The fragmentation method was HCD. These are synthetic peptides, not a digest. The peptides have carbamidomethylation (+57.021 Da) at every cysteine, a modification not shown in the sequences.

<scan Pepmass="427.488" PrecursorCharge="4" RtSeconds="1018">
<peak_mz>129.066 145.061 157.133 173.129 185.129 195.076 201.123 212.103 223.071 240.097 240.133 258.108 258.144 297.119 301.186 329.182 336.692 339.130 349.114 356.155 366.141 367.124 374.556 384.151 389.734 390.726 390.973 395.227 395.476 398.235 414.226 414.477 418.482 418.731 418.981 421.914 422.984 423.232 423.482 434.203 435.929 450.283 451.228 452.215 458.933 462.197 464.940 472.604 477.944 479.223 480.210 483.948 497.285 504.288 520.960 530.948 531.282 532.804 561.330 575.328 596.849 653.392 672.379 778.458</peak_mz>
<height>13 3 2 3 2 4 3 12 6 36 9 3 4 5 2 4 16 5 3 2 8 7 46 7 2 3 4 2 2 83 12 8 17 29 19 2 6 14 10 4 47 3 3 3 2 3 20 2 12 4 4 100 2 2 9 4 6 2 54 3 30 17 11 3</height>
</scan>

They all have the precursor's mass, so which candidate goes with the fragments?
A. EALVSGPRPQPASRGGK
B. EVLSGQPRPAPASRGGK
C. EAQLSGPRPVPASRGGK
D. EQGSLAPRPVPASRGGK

Option D: EQGSLAPRPVPASRGGK.

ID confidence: 99%
Peak assignments:
mz,ion
504.288,y5
575.328,y6
672.379,y7
336.692,y7 2+
561.330,y11 2+
374.556,y11 3+
596.849,y12 2+
398.235,y12 3+
653.392,y13 2+
435.929,y13 3+
464.940,y14 3+
483.948,y15 3+
395.227,y16 4+
258.108,b2
240.097,b2-H2O
297.119,b3-H2O
384.151,b4-H2O
422.984,parent-H2O 4+
423.232,parent-NH3 4+
145.061,internal-GS
157.133,internal-LA-CO
173.129,internal-SL-CO
185.129,internal-LA
201.123,internal-SL
240.133,internal-GSL-H2O
258.144,internal-GSL
329.182,internal-GSLA
450.283,internal-PRPV
395.476,y16 4+ M+1
423.482,parent-NH3 4+ M+1